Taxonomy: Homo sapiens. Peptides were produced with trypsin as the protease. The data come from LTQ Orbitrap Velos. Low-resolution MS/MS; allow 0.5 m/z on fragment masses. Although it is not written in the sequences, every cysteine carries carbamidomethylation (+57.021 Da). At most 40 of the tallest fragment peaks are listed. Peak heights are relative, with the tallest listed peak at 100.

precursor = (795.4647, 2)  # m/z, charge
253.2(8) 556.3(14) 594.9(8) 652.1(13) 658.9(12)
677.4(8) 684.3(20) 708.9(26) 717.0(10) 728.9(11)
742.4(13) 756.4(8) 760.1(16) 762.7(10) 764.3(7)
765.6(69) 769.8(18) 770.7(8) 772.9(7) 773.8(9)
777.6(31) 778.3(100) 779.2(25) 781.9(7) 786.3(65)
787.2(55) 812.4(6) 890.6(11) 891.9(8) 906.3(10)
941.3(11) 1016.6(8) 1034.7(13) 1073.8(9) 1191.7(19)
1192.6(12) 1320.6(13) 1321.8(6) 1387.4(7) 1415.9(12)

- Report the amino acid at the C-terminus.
  Arginine [R].

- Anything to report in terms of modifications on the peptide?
  Nope.

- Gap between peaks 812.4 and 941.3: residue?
  A difference of 128.9 is observed; it matches glutamate (E), residue mass 129.0.

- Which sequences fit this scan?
  IREHLEKKGPQVR
Certainty: 99%
Alternatives: none found

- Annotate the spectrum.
  y5 556.3, y6 684.3, y7 812.4, y8 941.3, y10 1191.7, y11 1320.6, b6 778.3, b7 906.3, b8 1034.7, b10++ 594.9, b11++ 658.9, b12 1415.9, b2-NH3 253.2, b6-H2O 760.1, b8-H2O 1016.6, precursor-H2O++ 786.3, b6 isotope 779.2, y10 isotope 1192.6, y11 isotope 1321.8